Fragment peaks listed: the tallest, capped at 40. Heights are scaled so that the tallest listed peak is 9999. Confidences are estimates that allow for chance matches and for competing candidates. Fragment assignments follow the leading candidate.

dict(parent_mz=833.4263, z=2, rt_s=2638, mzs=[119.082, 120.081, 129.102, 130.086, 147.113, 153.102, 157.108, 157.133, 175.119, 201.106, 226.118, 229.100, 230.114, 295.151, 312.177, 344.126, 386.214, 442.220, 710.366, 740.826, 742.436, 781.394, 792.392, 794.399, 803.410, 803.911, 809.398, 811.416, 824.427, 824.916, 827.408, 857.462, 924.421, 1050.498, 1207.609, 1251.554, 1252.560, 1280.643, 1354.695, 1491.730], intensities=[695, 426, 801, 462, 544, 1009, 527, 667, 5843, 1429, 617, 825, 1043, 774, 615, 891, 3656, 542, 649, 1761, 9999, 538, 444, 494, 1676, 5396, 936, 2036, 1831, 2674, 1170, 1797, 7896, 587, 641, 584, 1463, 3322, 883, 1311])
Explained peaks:
* 175.119 = y_1
* 312.177 = y_2
* 742.436 = y_6
* 857.462 = y_7
* 1280.643 = y_10
* 230.114 = b_2
* 386.214 = b_3
* 809.398 = b_6
* 924.421 = b_7
* 1207.609 = b_10
* 1491.730 = b_12
* 157.108 = y_1-H2O
* 295.151 = y_2-NH3
* 442.220 = y_3-NH3
* 710.366 = y_11-NH3^2
* 781.394 = a_6
* 824.427 = precursor-H2O^2
* 824.916 = precursor-NH3^2
* 120.081 = immonium F
Best match: TQRPYYDGIIFHR (prob. 0.99)
Molecular formula: C77H112N22O20 | Precursor mass error: -2.6 ppm | Share of listed intensity explained: 65% | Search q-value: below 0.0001 | From protein: Peptidyl-prolyl cis-trans isomerase (MXAN_3764, Q1D5X7) | Organism: Myxococcus xanthus | Observed mass: 1664.838 Da

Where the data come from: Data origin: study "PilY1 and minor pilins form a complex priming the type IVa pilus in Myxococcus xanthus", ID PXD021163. Species: Myxococcus xanthus DK 1622. Experimental condition: strain: DK1622 derivative. The peptides come from proteins digested with trypsin. Run on Q Exactive.